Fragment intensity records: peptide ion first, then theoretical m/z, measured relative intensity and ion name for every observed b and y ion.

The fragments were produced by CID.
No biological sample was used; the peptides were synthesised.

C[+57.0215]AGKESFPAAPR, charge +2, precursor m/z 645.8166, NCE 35
232.075=80 <b2>, 272.172=150 <y2>
289.096=150 <b3>, 343.209=70 <y3>
373.203=10 <y7++>, 414.246=50 <y4>
417.191=90 <b4>, 474.716=30 <b9++>
501.772=100 <y9++>, 510.234=60 <b10++>
511.299=910 <y5>, 530.283=400 <y10++>
546.234=100 <b5>, 558.761=20 <b11++>
565.801=120 <y11++>, 633.266=90 <b6>
658.367=250 <y6>, 745.399=770 <y7>
780.334=250 <b7>, 874.442=1000 <y8>
877.387=20 <b8>, 948.424=40 <b9>
1002.537=110 <y9>, 1019.461=130 <b10>
1059.558=210 <y10>, 1116.514=20 <b11>

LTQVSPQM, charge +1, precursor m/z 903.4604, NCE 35
278.117=20 <y2>, 343.198=20 <b3>
375.170=1000 <y3>, 442.266=30 <b4>
462.202=390 <y4>, 529.298=320 <b5>
561.270=90 <y5>, 626.351=60 <b6>
689.329=170 <y6>, 754.409=240 <b7>

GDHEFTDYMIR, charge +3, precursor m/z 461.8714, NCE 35
173.056=23 <b2>, 175.119=80 <y1>
210.125=45 <y3++>, 288.203=648 <y2>
291.657=409 <y4++>, 293.616=34 <b5++>
310.115=11 <b3>, 344.140=170 <b6++>
349.171=182 <y5++>, 399.694=91 <y6++>
401.654=784 <b7++>, 419.243=1000 <y3>
439.157=114 <b4>, 473.229=23 <y7++>
483.185=511 <b8++>, 537.750=34 <y8++>
548.706=216 <b9++>, 582.307=659 <y4>
586.226=125 <b5>, 605.248=45 <b10++>
606.279=23 <y9++>, 663.793=23 <y10++>
687.273=182 <b6>, 697.334=295 <y5>
798.381=11 <y6>, 802.300=261 <b7>
965.364=68 <b8>

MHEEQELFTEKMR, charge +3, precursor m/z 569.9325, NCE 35
269.107=240 <b2>, 306.159=30 <y2>
332.676=50 <y5++>, 398.149=60 <b3>
406.210=80 <y6++>, 434.254=70 <y3>
449.192=30 <b7++>, 462.752=150 <y7++>
522.726=20 <b8++>, 527.192=50 <b4>
563.297=80 <y4>, 591.303=50 <y9++>
637.772=10 <b10++>, 655.250=100 <b5>
655.824=50 <y10++>, 664.345=180 <y5>
720.345=1000 <y11++>, 767.339=30 <b12++>
784.293=150 <b6>, 788.875=350 <y12++>
811.413=150 <y6>, 897.377=90 <b7>
924.497=40 <y7>, 1044.446=20 <b8>
1053.540=10 <y8>, 1274.536=10 <b10>

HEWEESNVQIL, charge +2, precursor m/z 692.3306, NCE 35
245.186=50 <y2>, 373.245=40 <y3>
456.678=30 <b7++>, 472.313=20 <y4>
506.212=100 <b8++>, 570.241=110 <b9++>
626.783=1000 <b10++>, 673.388=10 <y6>
711.273=20 <b5>, 912.348=20 <b7>
1011.417=140 <b8>, 1139.475=170 <b9>

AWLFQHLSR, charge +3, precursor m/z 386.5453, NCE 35
256.651=10 <y4++>, 258.124=320 <b2>
371.208=40 <b3>, 394.214=110 <y6++>
450.756=1000 <y7++>, 512.294=30 <y4>
543.796=70 <y8++>

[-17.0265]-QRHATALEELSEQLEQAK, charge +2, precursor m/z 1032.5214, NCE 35
346.208=110 <y3>, 405.199=50 <b3>
475.251=180 <y4>, 476.236=140 <b4>
510.249=80 <b9++>, 566.791=30 <b10++>
577.284=190 <b5>, 587.801=70 <y10++>
588.335=260 <y5>, 610.307=20 <b11++>
648.321=350 <b6>, 652.322=10 <y11++>
674.828=90 <b12++>, 708.864=10 <y12++>
716.394=240 <y6>, 738.857=970 <b13++>
744.383=60 <y13++>, 761.405=560 <b7>
795.400=200 <b14++>, 830.425=30 <y15++>
845.436=210 <y7>, 859.921=720 <b15++>
890.448=850 <b8>, 898.955=40 <y16++>
923.950=1000 <b16++>, 932.468=520 <y8>
959.469=830 <b17++>, 977.005=30 <y17++>
1019.490=570 <b9>, 1045.552=250 <y9>
1132.575=940 <b10>, 1174.595=380 <y10>
1219.607=210 <b11>, 1303.638=240 <y11>
1348.649=690 <b12>, 1416.722=150 <y12>
1476.708=430 <b13>, 1487.759=90 <y13>
1588.807=90 <y14>, 1589.792=400 <b14>
1659.844=50 <y15>, 1718.834=480 <b15>
1796.902=80 <y16>, 1846.893=110 <b16>
1917.930=40 <b17>